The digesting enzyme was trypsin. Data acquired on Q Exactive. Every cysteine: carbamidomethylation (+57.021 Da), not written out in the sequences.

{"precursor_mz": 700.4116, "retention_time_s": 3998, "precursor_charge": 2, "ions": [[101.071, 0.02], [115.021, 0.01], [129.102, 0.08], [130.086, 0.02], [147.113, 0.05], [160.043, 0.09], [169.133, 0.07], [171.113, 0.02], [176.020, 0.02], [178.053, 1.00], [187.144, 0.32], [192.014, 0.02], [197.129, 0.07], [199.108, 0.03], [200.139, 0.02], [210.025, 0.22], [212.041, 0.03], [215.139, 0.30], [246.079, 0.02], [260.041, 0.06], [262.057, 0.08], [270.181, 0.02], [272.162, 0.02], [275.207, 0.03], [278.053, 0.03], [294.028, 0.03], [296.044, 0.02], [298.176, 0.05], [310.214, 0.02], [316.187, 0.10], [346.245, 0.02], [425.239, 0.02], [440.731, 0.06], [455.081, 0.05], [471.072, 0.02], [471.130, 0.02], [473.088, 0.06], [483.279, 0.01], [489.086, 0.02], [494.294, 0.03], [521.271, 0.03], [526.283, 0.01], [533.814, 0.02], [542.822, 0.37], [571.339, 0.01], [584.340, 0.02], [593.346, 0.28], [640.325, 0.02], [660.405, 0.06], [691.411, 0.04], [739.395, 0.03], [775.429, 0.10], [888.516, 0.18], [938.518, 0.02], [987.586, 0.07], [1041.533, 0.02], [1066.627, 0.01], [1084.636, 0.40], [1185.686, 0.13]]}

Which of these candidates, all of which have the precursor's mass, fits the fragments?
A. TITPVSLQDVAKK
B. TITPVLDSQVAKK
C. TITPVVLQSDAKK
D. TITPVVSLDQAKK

TITPVLDSQVAKK, option B.

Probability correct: 99%
Fragment matches:
ion	m/z
y10	1084.636
y10(2+)	542.822
a2	187.144
b2	215.139
y11(2+)	593.346
y8	888.516
y11	1185.686
y7	775.429
b3	316.187
y1-H2O	129.102
y9	987.586
b2-H2O	197.129
y6	660.405
b3-H2O	298.176
y1	147.113
prec-H2O(2+)	691.411
y2	275.207
int(TP)	199.108
y9(2+)	494.294
y11-H2O(2+)	584.340
y3	346.245
int(AK)	200.139
int(VA)	171.113
int(PVLD)	425.239
y1-NH3	130.086
Q immonium	101.071
int(PVL)	310.214
y10-H2O(2+)	533.814
y10-H2O	1066.627